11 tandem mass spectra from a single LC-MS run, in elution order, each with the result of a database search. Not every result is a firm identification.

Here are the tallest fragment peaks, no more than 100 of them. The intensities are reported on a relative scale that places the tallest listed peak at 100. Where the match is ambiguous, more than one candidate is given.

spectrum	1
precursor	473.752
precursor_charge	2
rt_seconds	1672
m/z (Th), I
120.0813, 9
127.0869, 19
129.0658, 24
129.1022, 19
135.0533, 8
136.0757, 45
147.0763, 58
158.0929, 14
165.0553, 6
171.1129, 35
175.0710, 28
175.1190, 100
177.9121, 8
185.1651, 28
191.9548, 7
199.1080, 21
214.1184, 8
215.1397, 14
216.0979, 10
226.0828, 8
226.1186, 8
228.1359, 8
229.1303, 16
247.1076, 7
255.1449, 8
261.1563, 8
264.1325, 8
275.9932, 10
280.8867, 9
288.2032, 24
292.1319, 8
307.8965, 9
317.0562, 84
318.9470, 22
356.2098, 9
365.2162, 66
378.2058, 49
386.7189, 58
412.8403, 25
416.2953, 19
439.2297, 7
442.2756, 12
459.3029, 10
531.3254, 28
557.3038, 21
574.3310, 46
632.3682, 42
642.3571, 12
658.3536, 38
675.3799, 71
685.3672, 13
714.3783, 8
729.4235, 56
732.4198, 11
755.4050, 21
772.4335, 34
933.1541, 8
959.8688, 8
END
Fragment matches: y1+ +R at 175.1190 | y2+ +I at 288.2032 | y3+ +K[+43.0058] at 459.3029 | y4+ +D at 574.3310 | y5+ +T at 675.3799 | y6+ +P at 772.4335 | y6++ at 386.7189 | b2+ +SS at 175.0710 | y1-NH3+ at 158.0929 | y3-NH3+ at 442.2756 | y4-NH3+ at 557.3038 | y5-NH3+ at 658.3536 | y6-NH3+ at 755.4050 | y6-NH3++ at 378.2058 | a2+ at 147.0763 | internal PT-CO at 171.1129 | internal PT at 199.1080
Interpretation: SSPTDK[+43.0058]IR (confidence 90%)
Intensity explained: 47%
Bonds covered: 6 of 7
Order not shown by the fragments: none

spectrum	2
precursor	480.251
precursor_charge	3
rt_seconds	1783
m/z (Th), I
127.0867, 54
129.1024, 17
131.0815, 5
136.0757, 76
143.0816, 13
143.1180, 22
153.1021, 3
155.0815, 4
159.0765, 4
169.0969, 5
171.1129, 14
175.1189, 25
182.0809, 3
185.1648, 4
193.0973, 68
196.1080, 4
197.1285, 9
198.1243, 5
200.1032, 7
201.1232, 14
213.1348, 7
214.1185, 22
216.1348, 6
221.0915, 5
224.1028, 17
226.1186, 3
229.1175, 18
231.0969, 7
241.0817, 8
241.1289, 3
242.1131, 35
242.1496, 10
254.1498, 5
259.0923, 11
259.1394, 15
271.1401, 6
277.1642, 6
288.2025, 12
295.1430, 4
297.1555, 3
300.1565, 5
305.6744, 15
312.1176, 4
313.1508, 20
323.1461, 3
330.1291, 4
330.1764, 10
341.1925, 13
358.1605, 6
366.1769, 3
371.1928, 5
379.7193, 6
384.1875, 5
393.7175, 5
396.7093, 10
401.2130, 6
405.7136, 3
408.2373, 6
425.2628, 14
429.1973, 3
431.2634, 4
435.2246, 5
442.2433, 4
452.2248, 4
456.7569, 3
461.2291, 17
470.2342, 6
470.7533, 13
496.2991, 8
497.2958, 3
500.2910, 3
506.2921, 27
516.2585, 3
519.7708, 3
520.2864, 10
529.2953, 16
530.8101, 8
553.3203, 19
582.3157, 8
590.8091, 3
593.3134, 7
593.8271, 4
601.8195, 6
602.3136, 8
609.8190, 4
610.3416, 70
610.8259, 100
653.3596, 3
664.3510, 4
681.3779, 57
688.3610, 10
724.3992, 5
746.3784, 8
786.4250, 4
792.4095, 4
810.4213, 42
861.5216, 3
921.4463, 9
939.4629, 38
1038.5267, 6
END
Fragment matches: y1+ +R at 175.1189 | y2+ +L at 288.2025 | y3+ +H at 425.2628 | y3++ at 213.1348 | y4+ +A at 496.2991 | y5+ +G at 553.3203 | y5++ at 277.1642 | y6+ +G at 610.3416 | y6++ at 305.6744 | y7+ +A at 681.3779 | y7++ at 341.1925 | y8+ +E at 810.4213 | y8++ at 405.7136 | y9+ +E at 939.4629 | y9++ at 470.2342 | y10+ +V at 1038.5267 | y10++ at 519.7708 | y12++ +AA at 590.8091 | b2+ +SK[+43.0058] at 259.1394 | b3+ +A at 330.1764 | b4+ +A at 401.2130 | y3-NH3+ at 408.2373 | y6-NH3+ at 593.3134 | y7-NH3+ at 664.3510 | y8-H2O+ at 792.4095 | y8-H2O++ at 396.7093 | y9-H2O+ at 921.4463 | y9-H2O++ at 461.2291 | b2-H2O+ at 241.1289 | b2-NH3+ at 242.1131 | b3-NH3+ at 313.1508 | b4-NH3+ at 384.1875 | internal AAV at 242.1496 | internal AVE at 300.1565 | internal EEA-H2O at 312.1176 | internal GGAH at 323.1461 | internal EEA at 330.1291 | internal VEE at 358.1605 | internal AAVE at 371.1928 | internal AVEE at 429.1973
Interpretation: SK[+43.0058]AAVEEAGGAHLR (confidence 90%)
Intensity explained: 43%
Bonds covered: 12 of 13
Order not shown by the fragments: S1-K2

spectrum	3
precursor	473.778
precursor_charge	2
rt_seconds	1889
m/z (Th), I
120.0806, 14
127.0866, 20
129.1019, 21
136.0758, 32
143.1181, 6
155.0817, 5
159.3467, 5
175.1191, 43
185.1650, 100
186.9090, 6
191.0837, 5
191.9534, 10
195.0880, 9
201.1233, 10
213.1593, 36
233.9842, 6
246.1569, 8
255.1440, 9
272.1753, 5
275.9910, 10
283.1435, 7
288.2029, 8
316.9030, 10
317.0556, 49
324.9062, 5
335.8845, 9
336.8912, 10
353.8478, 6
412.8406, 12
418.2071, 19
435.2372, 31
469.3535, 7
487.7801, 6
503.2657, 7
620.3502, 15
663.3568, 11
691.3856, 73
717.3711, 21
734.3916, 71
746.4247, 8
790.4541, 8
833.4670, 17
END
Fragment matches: y1+ +R at 175.1191 | y3+ +PY at 435.2372 | y5+ +GK[+43.0058] at 663.3568 | y6+ +A at 734.3916 | y7+ +V at 833.4670 | b2+ +IV at 213.1593 | y3-NH3+ at 418.2071 | y6-NH3+ at 717.3711 | a2+ at 185.1650 | Imm-Y at 136.0758
Interpretation: IVAGK[+43.0058]PYR (confidence 80%)

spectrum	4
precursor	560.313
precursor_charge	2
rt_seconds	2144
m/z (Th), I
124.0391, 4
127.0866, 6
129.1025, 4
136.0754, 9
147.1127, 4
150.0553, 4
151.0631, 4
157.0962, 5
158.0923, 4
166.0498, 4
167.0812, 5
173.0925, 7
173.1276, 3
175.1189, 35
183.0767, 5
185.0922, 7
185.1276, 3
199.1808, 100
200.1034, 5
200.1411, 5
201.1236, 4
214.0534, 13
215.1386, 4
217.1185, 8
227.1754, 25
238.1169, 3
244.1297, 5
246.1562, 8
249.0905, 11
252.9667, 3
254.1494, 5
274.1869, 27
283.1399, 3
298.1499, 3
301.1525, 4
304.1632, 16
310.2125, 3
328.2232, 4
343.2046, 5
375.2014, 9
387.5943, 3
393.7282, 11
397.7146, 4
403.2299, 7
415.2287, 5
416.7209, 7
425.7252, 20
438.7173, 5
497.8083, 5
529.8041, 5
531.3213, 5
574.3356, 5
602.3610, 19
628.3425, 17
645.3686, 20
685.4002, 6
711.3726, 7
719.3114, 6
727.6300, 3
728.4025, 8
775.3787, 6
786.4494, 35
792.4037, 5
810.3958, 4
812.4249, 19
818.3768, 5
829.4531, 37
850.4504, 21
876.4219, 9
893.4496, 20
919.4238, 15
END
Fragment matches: y1+ +R at 175.1189 | y2+ +V at 274.1869 | y3+ +E at 403.2299 | y4+ +K[+43.0058] at 574.3356 | y5+ +A at 645.3686 | y6+ +M[+15.9949] at 792.4037 | y7+ +T at 893.4496 | b2+ +LI at 227.1754 | b3+ +T at 328.2232 | y1-NH3+ at 158.0923 | y5-NH3+ at 628.3425 | y6-CH4SO+ at 728.4025 | y6-NH3+ at 775.3787 | y7-CH4SO+ at 829.4531 | y7-NH3+ at 876.4219 | y7-NH3++ at 438.7173 | b3-H2O+ at 310.2125 | a2+ at 199.1808
Interpretation: LITM[+15.9949]AK[+43.0058]EVR (confidence 90%)
Intensity explained: 46%
Bonds covered: 7 of 8
Order not shown by the fragments: none

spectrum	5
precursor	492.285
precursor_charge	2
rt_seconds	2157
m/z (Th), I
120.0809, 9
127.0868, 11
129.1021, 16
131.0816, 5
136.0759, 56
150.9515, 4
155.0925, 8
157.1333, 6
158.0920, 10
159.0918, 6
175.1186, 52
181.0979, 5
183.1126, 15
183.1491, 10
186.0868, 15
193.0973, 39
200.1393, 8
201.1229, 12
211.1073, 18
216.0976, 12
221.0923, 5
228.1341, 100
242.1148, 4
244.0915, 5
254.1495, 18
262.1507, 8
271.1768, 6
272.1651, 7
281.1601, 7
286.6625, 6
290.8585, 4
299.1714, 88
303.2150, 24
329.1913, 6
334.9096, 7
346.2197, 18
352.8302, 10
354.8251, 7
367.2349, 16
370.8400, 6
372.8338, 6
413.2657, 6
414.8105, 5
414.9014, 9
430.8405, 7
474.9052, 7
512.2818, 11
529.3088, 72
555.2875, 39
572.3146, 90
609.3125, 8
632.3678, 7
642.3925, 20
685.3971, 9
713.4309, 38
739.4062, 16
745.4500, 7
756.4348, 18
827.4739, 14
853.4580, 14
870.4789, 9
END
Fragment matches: y1+ +R at 175.1186 | y2+ +K[+43.0058] at 346.2197 | y4+ +PE at 572.3146 | y4++ at 286.6625 | y5+ +L at 685.3971 | y6+ +A at 756.4348 | y7+ +N at 870.4789 | b2+ +IN at 228.1341 | b3+ +A at 299.1714 | y1-NH3+ at 158.0920 | y2-NH3+ at 329.1913 | y4-NH3+ at 555.2875 | y6-NH3+ at 739.4062 | y7-NH3+ at 853.4580 | b2-NH3+ at 211.1073 | b3-H2O+ at 281.1601 | a2+ at 200.1393 | a3+ at 271.1768 | internal NA at 186.0868
Interpretation: INALPEK[+43.0058]R (confidence 90%)
Intensity explained: 49%
Bonds covered: 6 of 7
Order not shown by the fragments: P5-E6

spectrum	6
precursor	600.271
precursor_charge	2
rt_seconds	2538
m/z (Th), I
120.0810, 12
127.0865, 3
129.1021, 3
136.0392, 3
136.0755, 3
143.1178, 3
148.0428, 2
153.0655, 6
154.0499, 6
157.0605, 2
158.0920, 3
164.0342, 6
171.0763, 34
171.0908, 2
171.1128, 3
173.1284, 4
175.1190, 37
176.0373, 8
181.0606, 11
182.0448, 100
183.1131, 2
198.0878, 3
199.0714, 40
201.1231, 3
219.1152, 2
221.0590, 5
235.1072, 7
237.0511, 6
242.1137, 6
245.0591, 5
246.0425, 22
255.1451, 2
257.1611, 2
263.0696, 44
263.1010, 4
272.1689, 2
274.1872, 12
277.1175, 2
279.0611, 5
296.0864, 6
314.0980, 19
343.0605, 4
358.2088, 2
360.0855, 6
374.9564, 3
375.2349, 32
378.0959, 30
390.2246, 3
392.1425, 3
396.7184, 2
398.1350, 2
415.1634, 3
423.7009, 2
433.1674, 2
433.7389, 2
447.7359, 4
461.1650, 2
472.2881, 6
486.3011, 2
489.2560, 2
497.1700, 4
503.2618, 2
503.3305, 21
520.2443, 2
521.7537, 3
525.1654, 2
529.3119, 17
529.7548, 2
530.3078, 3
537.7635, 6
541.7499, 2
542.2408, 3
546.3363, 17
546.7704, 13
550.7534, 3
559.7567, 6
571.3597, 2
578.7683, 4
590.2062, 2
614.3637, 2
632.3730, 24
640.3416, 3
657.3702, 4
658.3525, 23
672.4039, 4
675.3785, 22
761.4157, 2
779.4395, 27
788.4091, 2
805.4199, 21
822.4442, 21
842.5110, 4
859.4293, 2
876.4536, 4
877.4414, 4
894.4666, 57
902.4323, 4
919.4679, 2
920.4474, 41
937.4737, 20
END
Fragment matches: y1+ +R at 175.1190 | y2+ +V at 274.1872 | y3+ +T at 375.2349 | y4+ +K[+43.0058] at 546.3363 | y5+ +E at 675.3785 | y6+ +F at 822.4442 | y7+ +D at 937.4737 | b2+ +DM[+15.9949] at 263.0696 | b3+ +D at 378.0959 | b4+ +F at 525.1654 | y1-NH3+ at 158.0920 | y2-NH3+ at 257.1611 | y3-NH3+ at 358.2088 | y4-NH3+ at 529.3119 | y5-H2O+ at 657.3702 | y5-NH3+ at 658.3525 | y6-NH3+ at 805.4199 | y7-H2O+ at 919.4679 | y7-NH3+ at 920.4474 | b2-CH4SO+ at 199.0714 | b2-H2O+ at 245.0591 | b3-CH4SO+ at 314.0980 | b3-H2O+ at 360.0855 | b4-CH4SO+ at 461.1650 | b5-CH4SO+ at 590.2062 | a4+ at 497.1700 | internal DFE at 392.1425 | Imm-F at 120.0810
Interpretation: DM[+15.9949]DFEK[+43.0058]TVR (confidence 90%)
Intensity explained: 46%
Bonds covered: 7 of 8
Order not shown by the fragments: D1-M2

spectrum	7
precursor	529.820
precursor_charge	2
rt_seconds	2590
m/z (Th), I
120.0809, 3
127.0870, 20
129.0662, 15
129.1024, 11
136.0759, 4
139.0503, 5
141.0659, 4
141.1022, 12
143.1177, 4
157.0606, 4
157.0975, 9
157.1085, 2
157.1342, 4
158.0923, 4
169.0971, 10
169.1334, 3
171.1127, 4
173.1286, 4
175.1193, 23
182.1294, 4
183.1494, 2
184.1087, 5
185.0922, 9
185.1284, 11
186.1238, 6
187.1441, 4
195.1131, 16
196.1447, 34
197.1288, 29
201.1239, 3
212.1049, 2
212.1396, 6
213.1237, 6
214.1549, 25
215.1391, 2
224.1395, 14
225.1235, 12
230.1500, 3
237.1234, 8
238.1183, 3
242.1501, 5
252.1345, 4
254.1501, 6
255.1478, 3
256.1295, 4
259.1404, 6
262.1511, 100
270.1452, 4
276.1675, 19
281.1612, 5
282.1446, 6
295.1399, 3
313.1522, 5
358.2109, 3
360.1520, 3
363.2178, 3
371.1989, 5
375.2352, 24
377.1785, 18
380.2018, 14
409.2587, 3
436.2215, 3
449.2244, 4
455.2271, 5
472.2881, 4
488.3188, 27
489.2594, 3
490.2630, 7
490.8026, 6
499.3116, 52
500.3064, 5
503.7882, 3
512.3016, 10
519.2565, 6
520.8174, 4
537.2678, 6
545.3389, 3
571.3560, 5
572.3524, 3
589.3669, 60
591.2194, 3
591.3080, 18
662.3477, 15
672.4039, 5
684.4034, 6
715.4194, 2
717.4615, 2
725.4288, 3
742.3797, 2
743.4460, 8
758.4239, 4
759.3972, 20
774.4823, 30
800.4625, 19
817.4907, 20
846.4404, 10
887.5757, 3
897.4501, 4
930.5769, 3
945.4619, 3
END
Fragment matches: y1+ +R at 175.1193 | y2+ +T at 276.1675 | y3+ +V at 375.2352 | y4+ +L at 488.3188 | y5+ +T at 589.3669 | y7+ +GK[+43.0058] at 817.4907 | y8+ +L at 930.5769 | b2+ +QL at 242.1501 | b6+ at 684.4034 | y1-H2O+ at 157.1085 | y1-NH3+ at 158.0923 | y2-NH3+ at 259.1404 | y3-NH3+ at 358.2109 | y5-H2O+ at 571.3560 | y6-NH3+ at 743.4460 | y7-NH3+ at 800.4625 | b2-H2O+ at 224.1395 | b2-NH3+ at 225.1235 | b3-H2O+ at 281.1612 | b3-NH3+ at 282.1446 | a2+ at 214.1549 | precursor-H2O++ at 520.8174
Interpretation: QLGK[+43.0058]TLVTR (confidence 90%)
Intensity explained: 30%
Bonds covered: 7 of 8
Order not shown by the fragments: G3-K4

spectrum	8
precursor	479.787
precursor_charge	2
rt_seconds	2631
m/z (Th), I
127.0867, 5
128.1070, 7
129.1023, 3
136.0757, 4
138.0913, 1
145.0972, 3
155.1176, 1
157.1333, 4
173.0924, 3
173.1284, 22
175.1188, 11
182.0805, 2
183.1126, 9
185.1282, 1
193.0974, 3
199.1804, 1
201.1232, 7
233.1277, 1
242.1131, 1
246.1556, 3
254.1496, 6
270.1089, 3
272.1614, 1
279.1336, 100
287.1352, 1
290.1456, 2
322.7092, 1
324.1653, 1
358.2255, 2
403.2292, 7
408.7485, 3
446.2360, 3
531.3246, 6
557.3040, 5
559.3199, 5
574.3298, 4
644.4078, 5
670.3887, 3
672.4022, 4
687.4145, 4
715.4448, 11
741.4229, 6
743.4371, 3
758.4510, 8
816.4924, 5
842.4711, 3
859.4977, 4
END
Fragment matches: y1+ +R at 175.1188 | y2+ +D at 290.1456 | y3+ +L at 403.2292 | y4+ +K[+43.0058] at 574.3298 | y5+ +L at 687.4145 | y6+ +A at 758.4510 | y7+ +T at 859.4977 | b2+ +VT at 201.1232 | b3+ +A at 272.1614 | y4-NH3+ at 557.3040 | y5-NH3+ at 670.3887 | y6-NH3+ at 741.4229 | y7-NH3+ at 842.4711 | b2-H2O+ at 183.1126 | b3-H2O+ at 254.1496 | a2+ at 173.1284
Interpretation: VTALK[+43.0058]LDR (confidence 90%)
Intensity explained: 35%
Bonds covered: 7 of 7
Order not shown by the fragments: none

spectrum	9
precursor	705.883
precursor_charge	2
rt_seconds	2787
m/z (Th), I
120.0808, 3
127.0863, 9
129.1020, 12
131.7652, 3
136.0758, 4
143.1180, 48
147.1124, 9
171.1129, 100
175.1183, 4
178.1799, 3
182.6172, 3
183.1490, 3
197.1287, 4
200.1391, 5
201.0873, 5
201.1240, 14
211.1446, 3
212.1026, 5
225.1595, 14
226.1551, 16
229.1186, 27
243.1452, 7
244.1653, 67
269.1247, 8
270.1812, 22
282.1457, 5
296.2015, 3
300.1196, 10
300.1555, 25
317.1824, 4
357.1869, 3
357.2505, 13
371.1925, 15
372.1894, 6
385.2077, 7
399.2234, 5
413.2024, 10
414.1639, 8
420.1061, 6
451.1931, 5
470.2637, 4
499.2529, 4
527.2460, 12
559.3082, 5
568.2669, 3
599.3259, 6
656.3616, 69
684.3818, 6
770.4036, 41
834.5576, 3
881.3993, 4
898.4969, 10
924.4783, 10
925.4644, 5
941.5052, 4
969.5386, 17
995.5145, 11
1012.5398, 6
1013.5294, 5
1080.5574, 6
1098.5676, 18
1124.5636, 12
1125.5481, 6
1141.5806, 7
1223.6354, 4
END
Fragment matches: y1+ +K at 147.1124 | y2+ +P at 244.1653 | y3+ +L at 357.2505 | y5+ +SD at 559.3082 | y6+ +P at 656.3616 | y7+ +N at 770.4036 | y8+ +K[+43.0058] at 941.5052 | y9+ +A at 1012.5398 | y10+ +E at 1141.5806 | b2+ +VA at 171.1129 | b3+ +V at 270.1812 | b4+ +E at 399.2234 | b5+ +A at 470.2637 | y1-H2O+ at 129.1020 | y2-H2O+ at 226.1551 | y8-NH3+ at 924.4783 | y9-NH3+ at 995.5145 | y10-NH3+ at 1124.5636 | y11-NH3+ at 1223.6354 | a2+ at 143.1180 | internal LP-CO at 183.1490 | internal EA at 201.0873 | internal VE-CO at 201.1240 | internal LP at 211.1446 | internal NP at 212.1026 | internal VE at 229.1186 | internal AK[+43.0058] at 243.1452 | internal AVE-H2O at 282.1457 | internal PSD at 300.1196 | internal AVE at 300.1555 | internal AK[+43.0058]N at 357.1869 | internal AVEA at 371.1925 | internal EAK[+43.0058] at 372.1894 | internal PSDL at 413.2024 | internal NPSD at 414.1639
Interpretation: VAVEAK[+43.0058]NPSDLPK (confidence 90%)
Intensity explained: 76%
Bonds covered: 10 of 12
Order not shown by the fragments: V1-A2, S9-D10

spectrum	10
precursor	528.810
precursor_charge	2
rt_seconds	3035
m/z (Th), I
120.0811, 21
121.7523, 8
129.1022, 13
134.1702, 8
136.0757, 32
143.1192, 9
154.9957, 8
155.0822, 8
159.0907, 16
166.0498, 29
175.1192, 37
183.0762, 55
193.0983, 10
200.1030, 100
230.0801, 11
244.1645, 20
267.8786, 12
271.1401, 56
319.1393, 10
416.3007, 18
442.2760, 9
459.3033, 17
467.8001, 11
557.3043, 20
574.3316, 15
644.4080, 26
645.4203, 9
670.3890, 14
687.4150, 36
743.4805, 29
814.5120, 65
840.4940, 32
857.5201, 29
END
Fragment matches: y1+ +R at 175.1192 | y3+ +K[+43.0058]L at 459.3033 | y4+ +D at 574.3316 | y5+ +L at 687.4150 | y7+ +AV at 857.5201 | b2+ +AQ at 200.1030 | b3+ +A at 271.1401 | y3-NH3+ at 442.2760 | y4-NH3+ at 557.3043 | y5-NH3+ at 670.3890 | y7-NH3+ at 840.4940 | b2-NH3+ at 183.0762
Interpretation: AQAVLDK[+43.0058]LR (confidence 90%)
Intensity explained: 53%
Bonds covered: 6 of 8
Order not shown by the fragments: A1-Q2, K7-L8

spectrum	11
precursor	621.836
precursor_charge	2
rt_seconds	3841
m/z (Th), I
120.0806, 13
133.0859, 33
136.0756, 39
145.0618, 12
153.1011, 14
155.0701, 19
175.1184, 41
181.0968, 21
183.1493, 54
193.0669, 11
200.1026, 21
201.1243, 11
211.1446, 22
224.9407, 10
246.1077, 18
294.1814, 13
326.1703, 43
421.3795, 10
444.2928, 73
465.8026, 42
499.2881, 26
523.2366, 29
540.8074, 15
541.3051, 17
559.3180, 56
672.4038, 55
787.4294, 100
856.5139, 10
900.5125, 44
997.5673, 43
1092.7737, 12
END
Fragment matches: y1+ +R at 175.1184 | y4+ +GLV at 444.2928 | y5+ +N[+0.9840] at 559.3180 | y6+ +L at 672.4038 | y7+ +D at 787.4294 | y8+ +L at 900.5125 | y9+ +P at 997.5673 | y9++ at 499.2881 | b2+ +SG at 145.0618 | b3+ +T at 246.1077 | y10-H2O++ at 540.8074 | internal PL-CO at 183.1493 | internal PL at 211.1446 | internal PLD at 326.1703 | y10-H2O++ 13C at 541.3051
Interpretation: SGTPLDLN[+0.9840]GLVR (confidence 99%)
Intensity explained: 67%
Bonds covered: 8 of 11
Order not shown by the fragments: S1-G2, G9-V11

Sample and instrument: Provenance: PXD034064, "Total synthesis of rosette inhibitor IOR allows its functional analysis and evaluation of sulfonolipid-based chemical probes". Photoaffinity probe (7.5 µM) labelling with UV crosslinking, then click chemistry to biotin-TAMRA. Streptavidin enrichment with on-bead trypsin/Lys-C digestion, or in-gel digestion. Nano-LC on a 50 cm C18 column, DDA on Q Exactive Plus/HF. Proteolysis was carried out with trypsin.